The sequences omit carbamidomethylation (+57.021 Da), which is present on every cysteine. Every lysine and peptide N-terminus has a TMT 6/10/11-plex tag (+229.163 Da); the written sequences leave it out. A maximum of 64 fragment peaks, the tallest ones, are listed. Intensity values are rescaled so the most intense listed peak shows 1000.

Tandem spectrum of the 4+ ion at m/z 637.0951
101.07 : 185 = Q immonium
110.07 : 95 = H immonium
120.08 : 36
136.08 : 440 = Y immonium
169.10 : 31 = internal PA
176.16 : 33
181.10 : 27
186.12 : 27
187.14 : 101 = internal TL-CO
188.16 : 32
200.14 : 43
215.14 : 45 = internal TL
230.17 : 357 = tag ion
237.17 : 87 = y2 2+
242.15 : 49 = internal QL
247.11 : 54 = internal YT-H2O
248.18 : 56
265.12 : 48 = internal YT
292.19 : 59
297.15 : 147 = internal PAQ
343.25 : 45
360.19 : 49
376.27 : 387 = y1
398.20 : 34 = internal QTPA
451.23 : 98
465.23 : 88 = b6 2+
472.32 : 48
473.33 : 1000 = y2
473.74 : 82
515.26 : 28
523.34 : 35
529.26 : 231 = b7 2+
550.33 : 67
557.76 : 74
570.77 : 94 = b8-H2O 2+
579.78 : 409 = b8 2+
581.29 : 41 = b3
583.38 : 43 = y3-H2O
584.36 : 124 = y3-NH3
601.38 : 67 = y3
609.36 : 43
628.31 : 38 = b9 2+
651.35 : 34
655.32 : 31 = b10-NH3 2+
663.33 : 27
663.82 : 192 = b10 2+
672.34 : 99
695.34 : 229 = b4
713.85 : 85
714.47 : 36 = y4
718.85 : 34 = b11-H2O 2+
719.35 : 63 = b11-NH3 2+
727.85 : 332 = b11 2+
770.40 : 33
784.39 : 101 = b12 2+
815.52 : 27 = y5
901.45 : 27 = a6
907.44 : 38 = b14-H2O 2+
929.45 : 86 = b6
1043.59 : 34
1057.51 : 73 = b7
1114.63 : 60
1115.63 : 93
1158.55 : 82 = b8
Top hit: YGMNPHQTPAQLYTLQPK
Posterior probability: 0.99
Next best: -
Modifications: only the fixed ones
Error: -2.0 ppm
Matched intensity: 80%
Backbone bonds with an ion: 14 of 17
Protein: Bifunctional purine biosynthesis protein ATIC (ATIC, P31939)
Species: Homo sapiens
Measured neutral mass: 2544.351 Da
Residues whose order the peaks leave open: Y1-M3, P5-H6

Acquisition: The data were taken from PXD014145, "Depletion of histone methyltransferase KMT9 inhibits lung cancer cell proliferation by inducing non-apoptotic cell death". Material from Homo sapiens was analysed. The sample: strain: A549; material: cells; time: 3 days after transfection; medium: DMEM with 10% fetal calf serum; mixed conditions: siControl and siKMT9alpha knock-down, 4 replicates each. Digestion was done with trypsin. Acquired on Q Exactive with HCD.